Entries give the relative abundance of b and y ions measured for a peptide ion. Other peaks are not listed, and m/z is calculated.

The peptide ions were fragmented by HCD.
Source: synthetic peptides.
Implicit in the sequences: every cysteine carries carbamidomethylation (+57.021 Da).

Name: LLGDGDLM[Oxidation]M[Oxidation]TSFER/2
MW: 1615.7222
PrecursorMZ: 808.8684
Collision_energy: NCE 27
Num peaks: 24
175.119 52 y1
227.175 85 b2
284.197 18 b3
304.162 23 y2
399.224 27 b4
451.230 26 y3
467.194 7 y7 2+
523.736 8 y8 2+
538.262 47 y4
571.272 20 b6
581.249 5 y9 2+
609.760 12 y10 2+
639.310 47 y5
667.274 8 y11 2+
684.356 9 b7
695.784 100 y12 2+
752.326 71 y13 2+
786.345 52 y6
933.380 61 y7
1046.464 29 y8
1161.491 14 y9
1218.513 41 y10
1333.540 17 y11
1390.561 87 y12

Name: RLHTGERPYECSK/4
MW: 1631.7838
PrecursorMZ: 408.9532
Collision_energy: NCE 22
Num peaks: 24
147.113 6 y1
204.129 50 b3 2+
234.145 2 y2
254.653 16 b4 2+
270.192 16 b2
283.164 2 b5 2+
284.160 3 b7 3+
392.171 5 y6 2+
407.251 48 b3
413.879 7 b10 3+
425.736 3 b7 2+
455.207 13 y11 3+
467.223 4 b11 3+
470.221 3 y7 2+
496.233 12 b12 3+
523.218 5 y4
534.743 14 y8 2+
555.794 3 b9 2+
563.253 90 y9 2+
613.777 100 y10 2+
620.315 14 b10 2+
686.281 2 y5
700.330 11 b11 2+
783.334 3 y6

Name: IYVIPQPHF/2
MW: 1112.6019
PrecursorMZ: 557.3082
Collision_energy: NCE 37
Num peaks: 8
166.086 17 y1
277.155 61 b2
303.145 24 y2
313.158 5 y5 2+
376.223 11 b3
400.198 100 y3
625.309 46 y5
738.393 10 y6

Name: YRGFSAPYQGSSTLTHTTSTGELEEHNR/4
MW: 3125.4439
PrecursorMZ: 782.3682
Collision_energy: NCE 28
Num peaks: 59
175.119 5 y1
213.614 2 y3 2+
289.162 6 y2
320.172 3 b2
341.669 5 b6 2+
342.657 2 y5 2+
362.172 1 y9 3+
390.195 34 b7 2+
399.199 7 y6 2+
426.221 11 y3
463.720 1 y7 2+
471.727 5 b8 2+
492.231 2 y8 2+
504.234 2 y13 3+
524.262 3 b4
535.756 5 b9 2+
555.263 17 y4
564.267 8 b10 2+
586.271 2 y10 2+
607.783 2 b11 2+
611.294 7 b5
638.305 4 y17 3+
667.315 3 y18 3+
682.331 100 b6
684.306 27 y5
686.323 6 y19 3+
687.318 8 y12 2+
755.848 12 y13 2+
758.365 2 b14 2+
777.361 4 b22 3+
779.383 3 b7
797.390 13 y6
806.372 15 y14 2+
815.714 4 y22 3+
862.914 7 y15 2+
877.418 1 b16 2+
913.437 8 y16 2+
926.433 4 y7
942.447 32 b8
956.953 11 y17 2+
983.454 9 y8
1000.469 11 y18 2+
1028.980 48 y19 2+
1070.505 4 b9
1072.506 3 b20 2+
1084.502 29 y9
1093.009 11 y20 2+
1101.016 1 b21 2+
1127.527 2 b10
1165.538 7 b22 2+
1171.534 8 y10
1174.541 7 y21 2+
1214.559 2 b11
1223.068 2 y22 2+
1272.582 8 y11
1373.629 9 y12
1375.636 3 y25 2+
1510.688 4 y13
1611.736 2 y14

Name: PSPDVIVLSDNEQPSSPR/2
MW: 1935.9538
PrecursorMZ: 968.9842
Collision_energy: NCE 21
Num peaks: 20
185.092 8 b2
272.172 27 y2
359.204 8 y3
397.172 15 b4
496.240 31 b5
543.289 100 y5
609.324 50 b6
671.347 17 y6
708.393 53 b7
821.477 39 b8
876.942 71 y16 2+
908.509 12 b9
914.433 22 y8
1023.536 9 b10
1029.460 25 y9
1116.492 64 y10
1229.576 49 y11
1328.644 44 y12
1394.680 25 b13
1441.728 22 y13

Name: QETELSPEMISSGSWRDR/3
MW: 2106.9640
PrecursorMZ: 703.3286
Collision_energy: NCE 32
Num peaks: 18
175.119 20 y1
258.108 13 b2
290.146 1 y2
359.156 3 b3
432.210 1 y7 2+
475.726 5 y8 2+
532.268 2 y9 2+
597.788 11 y10 2+
662.309 11 y11 2+
710.836 83 y12 2+
754.352 100 y13 2+
776.380 1 y6
810.894 63 y14 2+
875.415 25 y15 2+
925.939 64 y16 2+
950.444 5 y8
990.460 9 y17 2+
1063.528 1 y9

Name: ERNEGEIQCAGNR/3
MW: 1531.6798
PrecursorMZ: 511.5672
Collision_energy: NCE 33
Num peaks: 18
175.119 17 y1
286.151 2 b2
289.129 2 y5 2+
289.162 2 y2
346.183 24 y3
353.158 1 y6 2+
358.154 4 b6 2+
400.194 3 b3
417.220 34 y4
529.237 7 b4
558.741 2 b9 2+
577.251 72 y5
586.258 12 b5
705.310 31 y6
715.301 100 b6
818.394 5 y7
828.385 22 b7
956.443 9 b8

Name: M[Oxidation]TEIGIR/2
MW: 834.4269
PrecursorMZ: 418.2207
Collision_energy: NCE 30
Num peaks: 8
175.119 39 y1
249.090 18 b2
288.203 7 y2
345.224 100 y3
378.133 8 b3
458.309 95 y4
587.351 83 y5
688.399 37 y6

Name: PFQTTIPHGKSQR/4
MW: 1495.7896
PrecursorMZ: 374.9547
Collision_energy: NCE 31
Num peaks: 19
175.119 12 y1
238.133 2 y6 3+
245.128 15 b2
270.484 10 y7 3+
288.167 5 y5 2+
303.178 2 y2
356.696 100 y6 2+
373.187 25 b3
390.210 13 y3
405.222 56 y7 2+
418.230 1 y11 3+
461.764 4 y8 2+
474.235 6 b4
512.288 1 y9 2+
518.305 12 y4
562.812 2 y10 2+
575.326 84 y5
712.385 17 y6
809.438 13 y7